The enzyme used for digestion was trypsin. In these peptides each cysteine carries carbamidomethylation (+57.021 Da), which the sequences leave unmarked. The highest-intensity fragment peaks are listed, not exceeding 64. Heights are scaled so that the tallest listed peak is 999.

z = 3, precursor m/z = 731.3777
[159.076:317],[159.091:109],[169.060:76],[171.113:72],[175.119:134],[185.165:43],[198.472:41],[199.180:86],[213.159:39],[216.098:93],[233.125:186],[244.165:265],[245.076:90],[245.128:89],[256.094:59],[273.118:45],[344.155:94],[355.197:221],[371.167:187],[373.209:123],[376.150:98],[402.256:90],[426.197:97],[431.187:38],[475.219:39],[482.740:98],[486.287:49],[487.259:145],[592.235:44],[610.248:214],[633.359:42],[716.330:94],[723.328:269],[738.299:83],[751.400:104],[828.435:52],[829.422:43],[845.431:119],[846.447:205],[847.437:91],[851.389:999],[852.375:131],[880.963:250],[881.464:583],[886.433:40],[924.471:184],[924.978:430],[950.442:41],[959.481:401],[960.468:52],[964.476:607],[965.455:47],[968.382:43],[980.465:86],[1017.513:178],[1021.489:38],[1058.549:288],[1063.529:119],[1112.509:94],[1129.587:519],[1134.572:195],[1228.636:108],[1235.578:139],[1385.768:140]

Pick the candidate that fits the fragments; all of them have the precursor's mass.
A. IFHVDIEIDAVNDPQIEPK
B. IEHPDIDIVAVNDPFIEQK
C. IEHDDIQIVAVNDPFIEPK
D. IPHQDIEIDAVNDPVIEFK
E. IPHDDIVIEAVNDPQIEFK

Select C (IEHDDIQIVAVNDPFIEPK). b and y ion matches: 3 for A, 1 for B, 17 for C, 0 for D and 1 for E.

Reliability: 99%
Fragment assignments:
- 244.165: y_2
- 373.209: y_3
- 486.287: y_4
- 633.359: y_5
- 845.431: y_7
- 959.481: y_8
- 1058.549: y_9
- 1129.587: y_10
- 1228.636: y_11
- 610.248: b_5
- 723.328: b_6
- 851.389: b_7
- 426.197: b_7++
- 964.476: b_8
- 482.740: b_8++
- 1063.529: b_9
- 1134.572: b_10
- 355.197: y_3-H2O
- 592.235: b_5-H2O
- 171.113: int VA
- 185.165: int IV-CO
- 213.159: int IV
- 245.128: int PF
Probable co-eluting peptide: SAGQSPYDVIIVDSIEDARR (3+, m/z 731.04): b_2 159.076, y_1 175.119, b_3 216.098, b_4 344.155, y_3 402.256, b_5 431.187, y_12 1385.768